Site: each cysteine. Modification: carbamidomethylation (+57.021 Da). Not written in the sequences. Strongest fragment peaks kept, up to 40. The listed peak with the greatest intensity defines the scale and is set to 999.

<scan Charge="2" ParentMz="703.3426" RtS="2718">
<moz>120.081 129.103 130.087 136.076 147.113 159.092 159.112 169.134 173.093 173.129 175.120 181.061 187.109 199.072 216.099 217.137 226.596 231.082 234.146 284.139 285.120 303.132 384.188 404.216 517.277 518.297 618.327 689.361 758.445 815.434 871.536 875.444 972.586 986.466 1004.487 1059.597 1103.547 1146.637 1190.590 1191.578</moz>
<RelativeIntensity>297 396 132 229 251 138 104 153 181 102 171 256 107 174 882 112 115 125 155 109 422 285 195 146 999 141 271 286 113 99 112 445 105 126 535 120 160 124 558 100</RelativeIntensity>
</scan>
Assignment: SQSVEWATPWSK (0.99)
Mods: none
Elemental formula: C64H92N16O20
Cleavages seen: 10 of 11
Precursor neutral mass: 1404.671 Da
Order not fixed by the main ion series: S1-Q2
Explained peaks: y4 = 517.277 | b2 = 216.099 | y10 = 1190.590 | y8 = 1004.487 | y7 = 875.444 | b3-H2O = 285.120 | y1-H2O = 129.103 | y6 = 689.361 | b3 = 303.132 | y5 = 618.327 | y1 = 147.113 | b4-H2O = 384.188 | int. AT = 173.093 | b2-NH3 = 199.072 | y9 = 1103.547 | y2 = 234.146 | immonium W = 159.092 | y1-NH3 = 130.087 | b9 = 986.466 | int. PW = 284.139 | int. SV = 187.109 | int. SV-CO = 159.112

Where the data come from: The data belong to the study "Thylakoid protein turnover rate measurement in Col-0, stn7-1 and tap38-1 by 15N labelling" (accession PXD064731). organism=Arabidopsis thaliana. Recorded for this sample: strain: Col-0; genotype: wild type; treatment: 15N metabolic labelling. Protein digestion was performed with trypsin. Instrument and fragmentation method: Orbitrap Exploris 240, HCD.